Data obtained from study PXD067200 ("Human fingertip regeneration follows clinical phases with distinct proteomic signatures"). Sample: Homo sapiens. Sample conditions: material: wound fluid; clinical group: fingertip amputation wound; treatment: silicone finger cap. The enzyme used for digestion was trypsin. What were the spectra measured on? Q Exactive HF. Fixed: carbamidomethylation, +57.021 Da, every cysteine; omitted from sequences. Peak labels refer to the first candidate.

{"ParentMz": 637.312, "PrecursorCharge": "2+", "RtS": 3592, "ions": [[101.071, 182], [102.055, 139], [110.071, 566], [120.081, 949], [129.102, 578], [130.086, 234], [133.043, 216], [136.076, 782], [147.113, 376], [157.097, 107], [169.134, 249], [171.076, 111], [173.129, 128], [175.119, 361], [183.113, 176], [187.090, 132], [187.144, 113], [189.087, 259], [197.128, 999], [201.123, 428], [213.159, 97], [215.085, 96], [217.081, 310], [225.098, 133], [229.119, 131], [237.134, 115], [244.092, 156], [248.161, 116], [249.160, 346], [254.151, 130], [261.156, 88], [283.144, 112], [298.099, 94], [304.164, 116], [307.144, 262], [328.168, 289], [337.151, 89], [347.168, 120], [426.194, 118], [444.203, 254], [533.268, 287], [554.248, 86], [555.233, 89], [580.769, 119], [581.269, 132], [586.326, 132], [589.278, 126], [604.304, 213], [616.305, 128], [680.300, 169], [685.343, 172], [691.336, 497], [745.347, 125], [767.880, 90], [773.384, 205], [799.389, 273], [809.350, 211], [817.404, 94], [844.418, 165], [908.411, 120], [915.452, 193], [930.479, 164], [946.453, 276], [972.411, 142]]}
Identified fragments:
* 147.113 = y(1)
* 307.144 = y(2)
* 444.203 = y(3)
* 685.343 = y(5)
* 799.389 = y(6)
* 946.453 = y(7)
* 197.128 = b(2)
* 328.168 = b(3)
* 589.278 = b(5)
* 129.102 = y(1)-H2O
* 130.086 = y(1)-NH3
* 426.194 = y(3)-H2O
* 554.248 = y(4)-H2O
* 555.233 = y(4)-NH3
* 169.134 = a(2)
* 101.071 = Q immonium
* 110.071 = H immonium
* 120.081 = F immonium
* 133.043 = C(cam) immonium
Plausible peptides:
  [Delta:H(2)C(2)]-LGMFNIQHCK (more likely than not, 80%)
Neutral mass: 1272.609 Da